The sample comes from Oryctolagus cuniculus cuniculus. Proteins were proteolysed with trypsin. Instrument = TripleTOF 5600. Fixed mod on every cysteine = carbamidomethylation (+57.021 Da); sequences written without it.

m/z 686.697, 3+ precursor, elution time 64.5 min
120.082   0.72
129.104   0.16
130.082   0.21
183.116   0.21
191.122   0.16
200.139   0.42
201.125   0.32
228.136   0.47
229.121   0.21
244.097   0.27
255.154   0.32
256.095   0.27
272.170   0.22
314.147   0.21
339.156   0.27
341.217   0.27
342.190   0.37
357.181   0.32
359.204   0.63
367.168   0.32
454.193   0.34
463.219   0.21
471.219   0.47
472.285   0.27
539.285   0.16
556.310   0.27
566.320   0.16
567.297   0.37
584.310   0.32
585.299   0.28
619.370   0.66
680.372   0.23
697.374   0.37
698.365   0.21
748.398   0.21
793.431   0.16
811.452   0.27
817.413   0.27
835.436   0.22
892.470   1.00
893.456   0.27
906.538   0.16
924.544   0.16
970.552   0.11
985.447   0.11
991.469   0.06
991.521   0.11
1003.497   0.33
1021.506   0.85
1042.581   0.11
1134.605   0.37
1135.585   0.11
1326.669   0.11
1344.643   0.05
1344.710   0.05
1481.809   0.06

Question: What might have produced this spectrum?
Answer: NLQDIINLLEGSEFISPR 0.99

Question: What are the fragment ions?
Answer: {"120.08": "Imm-F", "200.14": "a2", "201.13": "internal IS", "228.14": "b2", "229.12": "internal DI", "272.17": "y2", "341.22": "internal IIN", "359.20": "y3", "454.19": "b4-NH3", "471.22": "b4", "472.29": "y4", "556.31": "a5", "584.31": "b5", "680.37": "b6-NH3", "748.40": "y6", "793.43": "b7-H2O", "817.41": "y7-H2O", "835.44": "y7", "892.47": "y8", "1003.50": "y9-H2O", "1021.51": "y9"}

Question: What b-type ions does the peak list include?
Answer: b2, b4 and b5.

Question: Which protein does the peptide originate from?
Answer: Cilia and flagella associated protein 54 (CFAP54, G1T6E1), residues 2465 to 2482.

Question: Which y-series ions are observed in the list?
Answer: y2, y3, y4, y6, y7, y8 and y9.